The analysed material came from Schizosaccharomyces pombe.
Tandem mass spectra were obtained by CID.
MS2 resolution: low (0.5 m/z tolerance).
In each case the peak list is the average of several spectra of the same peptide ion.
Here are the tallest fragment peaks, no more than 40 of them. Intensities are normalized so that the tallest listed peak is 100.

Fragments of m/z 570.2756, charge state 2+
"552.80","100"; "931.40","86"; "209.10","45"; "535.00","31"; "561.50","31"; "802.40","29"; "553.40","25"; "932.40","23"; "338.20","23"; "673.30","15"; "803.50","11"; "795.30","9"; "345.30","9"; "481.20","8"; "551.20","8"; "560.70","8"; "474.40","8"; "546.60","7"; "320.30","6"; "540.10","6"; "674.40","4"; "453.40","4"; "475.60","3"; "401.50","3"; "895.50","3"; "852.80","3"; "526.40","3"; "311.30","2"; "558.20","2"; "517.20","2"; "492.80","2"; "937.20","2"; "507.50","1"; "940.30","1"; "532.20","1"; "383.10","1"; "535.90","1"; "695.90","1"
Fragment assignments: 345.30 [y3 +GLR]; 474.40 [y4 +E]; 673.30 [y6 +AQ]; 802.40 [y7 +E]; 931.40 [y8 +E]; 535.00 [y9^2 +H]; 209.10 [b2 +AH]; 338.20 [b3 +E]; 795.30 [b7]; 320.30 [b3-H2O]; 561.50 [precursor-H2O^2]; 674.40 [y6 iso1]; 803.50 [y7 iso1]; 932.40 [y8 iso1]
Leading candidate: AHEEAQEGLR (99%)
Modified residues: none
Calculated mass: 1138.5367 Da
Explained intensity: 62%
Protein's organism: Schizosaccharomyces pombe
Order not fixed by the main ion series: A5-Q6, G8-R10